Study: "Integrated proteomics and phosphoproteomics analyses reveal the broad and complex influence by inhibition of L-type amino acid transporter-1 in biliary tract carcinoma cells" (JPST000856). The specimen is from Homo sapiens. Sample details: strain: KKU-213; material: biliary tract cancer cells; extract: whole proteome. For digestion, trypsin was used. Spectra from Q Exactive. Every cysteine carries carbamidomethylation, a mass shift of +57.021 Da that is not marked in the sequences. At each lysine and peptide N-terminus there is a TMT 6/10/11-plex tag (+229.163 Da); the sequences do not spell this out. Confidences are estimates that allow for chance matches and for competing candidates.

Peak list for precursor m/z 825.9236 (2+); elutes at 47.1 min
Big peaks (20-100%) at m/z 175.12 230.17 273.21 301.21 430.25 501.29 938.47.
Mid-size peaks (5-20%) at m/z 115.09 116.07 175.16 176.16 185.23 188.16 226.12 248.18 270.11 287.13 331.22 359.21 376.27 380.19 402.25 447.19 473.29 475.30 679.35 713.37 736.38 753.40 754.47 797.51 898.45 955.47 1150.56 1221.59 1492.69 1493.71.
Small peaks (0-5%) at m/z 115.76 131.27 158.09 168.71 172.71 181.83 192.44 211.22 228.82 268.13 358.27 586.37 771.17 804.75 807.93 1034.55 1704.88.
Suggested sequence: AEAPDGQGPGPQAAR
Est. probability: 99%
Modifications: only the fixed ones
Elemental formula: C66[13C]4H112N21[15N]O24
Monoisotopic mass: 1649.8324 Da
Error: +0.1 ppm
Share of listed intensity explained: 67%
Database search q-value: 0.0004
Protein: Protein phosphatase 1 regulatory subunit 12C (PPP1R12C, Q9BZL4)
Location: 609-623
Assigned peaks: 175.12 = y1; 753.40 = y8; 938.47 = y10; 1150.56 = y12; 1221.59 = y13; 301.21 = b1; 430.25 = b2; 501.29 = b3; 713.37 = b5; 898.45 = b7; 955.47 = b8; 158.09 = y1-NH3; 679.35 = y7-NH3; 736.38 = y8-NH3; 273.21 = a1; 402.25 = a2; 473.29 = a3; 226.12 = int(PQ); 270.11 = int(PDG); 380.19 = int(PGPQ); 230.17 = tag ion